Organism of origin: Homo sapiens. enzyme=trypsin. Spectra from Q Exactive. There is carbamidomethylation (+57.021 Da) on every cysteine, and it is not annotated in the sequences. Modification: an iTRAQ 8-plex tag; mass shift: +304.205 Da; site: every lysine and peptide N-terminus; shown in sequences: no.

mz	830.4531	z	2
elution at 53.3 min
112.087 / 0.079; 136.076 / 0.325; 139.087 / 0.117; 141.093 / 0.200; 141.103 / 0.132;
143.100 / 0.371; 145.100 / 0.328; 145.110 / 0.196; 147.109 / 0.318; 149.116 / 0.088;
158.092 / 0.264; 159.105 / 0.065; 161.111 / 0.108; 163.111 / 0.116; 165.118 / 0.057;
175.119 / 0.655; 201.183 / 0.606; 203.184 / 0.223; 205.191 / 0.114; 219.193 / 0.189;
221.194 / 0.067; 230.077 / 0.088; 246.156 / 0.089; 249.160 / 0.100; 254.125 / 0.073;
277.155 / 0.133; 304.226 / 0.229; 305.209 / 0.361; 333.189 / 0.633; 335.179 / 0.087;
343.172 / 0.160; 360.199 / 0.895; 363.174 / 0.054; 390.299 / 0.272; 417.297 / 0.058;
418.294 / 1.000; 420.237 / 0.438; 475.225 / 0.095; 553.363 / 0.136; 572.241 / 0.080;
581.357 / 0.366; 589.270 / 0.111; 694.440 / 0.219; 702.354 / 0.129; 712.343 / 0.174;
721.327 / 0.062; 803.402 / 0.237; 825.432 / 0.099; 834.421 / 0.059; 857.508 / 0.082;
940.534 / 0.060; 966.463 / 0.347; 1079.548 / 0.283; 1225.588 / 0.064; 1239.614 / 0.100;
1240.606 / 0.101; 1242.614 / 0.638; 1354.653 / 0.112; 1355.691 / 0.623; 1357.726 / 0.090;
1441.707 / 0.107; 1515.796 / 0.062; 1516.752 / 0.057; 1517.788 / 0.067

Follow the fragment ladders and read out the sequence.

Precursor (2+) at m/z 830.4531: neutral mass 1658.892 Da.

y series, read from the C-terminus, starting from water plus a proton (19.018):
y1 175.119: +156.101 = R
y2 246.156: +71.037 = A
y3 360.199: +114.043 = N
y4 475.225: +115.026 = D
y5 589.270: +114.045 = N
y6 702.354: +113.084 = L/I
y7 803.402: +101.048 = T
y8 966.463: +163.061 = Y
y9 1079.548: +113.085 = L/I
y10 1242.614: +163.066 = Y
Last y ion to whole peptide (MH+): 417.28 = L/I with the terminal +304.21

b ions, from the N-terminus, starting at a proton (1.007):
b1 418.294: +417.287 = L/I with the terminal +304.21
b2 581.357: +163.063 = Y
b3 694.440: +113.083 = L/I
b4 857.508: +163.068 = Y

The matching sequence is IYLYTLNDNAR, which has a calculated mass of 1658.893 Da. Caveat: nothing in these steps tells L from I.

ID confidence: 99%
Interpreted peaks: b1 (418.294) | y3 (360.199) | y1 (175.119) | y10 (1242.614) | b2 (581.357) | y8 (966.463) | Imm-Y (136.076) | y9 (1079.548) | a1 (390.299) | y1-NH3 (158.092) | y7 (803.402) | b3 (694.440) | y3-NH3 (343.172) | a2 (553.363) | internal-YL (277.155) | y6 (702.354) | y5 (589.270) | internal-YL-CO (249.160) | y4 (475.225) | y2 (246.156) | internal-ND (230.077) | b4 (857.508) | y5-NH3 (572.241) | Imm-R-NH3 (112.087) | y10-NH3 (1225.588)
Further peaks fit a co-eluting peptide: DYELLCLDGTR, charge 2, m/z 829.92; its peaks: y3 (333.189) | b3 (712.343) | y6 (721.327) | b4 (825.432)